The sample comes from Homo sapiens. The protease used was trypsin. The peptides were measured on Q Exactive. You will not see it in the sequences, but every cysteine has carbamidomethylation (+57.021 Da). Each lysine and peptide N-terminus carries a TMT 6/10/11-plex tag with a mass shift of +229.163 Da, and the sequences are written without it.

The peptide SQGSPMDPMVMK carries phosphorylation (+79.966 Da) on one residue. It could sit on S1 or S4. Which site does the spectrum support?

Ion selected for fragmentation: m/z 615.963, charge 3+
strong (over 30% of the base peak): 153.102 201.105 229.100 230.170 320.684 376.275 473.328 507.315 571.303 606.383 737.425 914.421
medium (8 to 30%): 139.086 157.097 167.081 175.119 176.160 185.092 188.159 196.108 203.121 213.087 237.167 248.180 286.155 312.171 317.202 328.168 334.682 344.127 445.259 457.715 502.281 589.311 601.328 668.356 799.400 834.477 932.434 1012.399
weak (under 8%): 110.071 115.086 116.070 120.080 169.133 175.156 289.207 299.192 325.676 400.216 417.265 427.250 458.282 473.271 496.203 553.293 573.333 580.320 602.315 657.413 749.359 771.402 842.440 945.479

ion(s): b1 at 317.202, b2 at 445.259 and b3 at 502.281 | fits: S4 | does not fit: S1. S4 is the site: SQGS(ph)PMDPMVMK.

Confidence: 0.99
What each peak is:
ion	m/z
internal DP-CO	185.092
internal PM-CO	201.105
internal DP	213.087
internal PM	229.100
whole tag	230.170
a1	289.207
b1	317.202
internal PMV	328.168
internal PMD	344.127
y1	376.275
a2	417.265
b2-H2O	427.250
b2	445.259
b3	502.281
y2	507.315
b4-H3PO4	571.303
y3	606.383
b5-H3PO4	668.356
y4	737.425
b6-H3PO4	799.400
y5	834.477
b7-H3PO4	914.421
b7	1012.399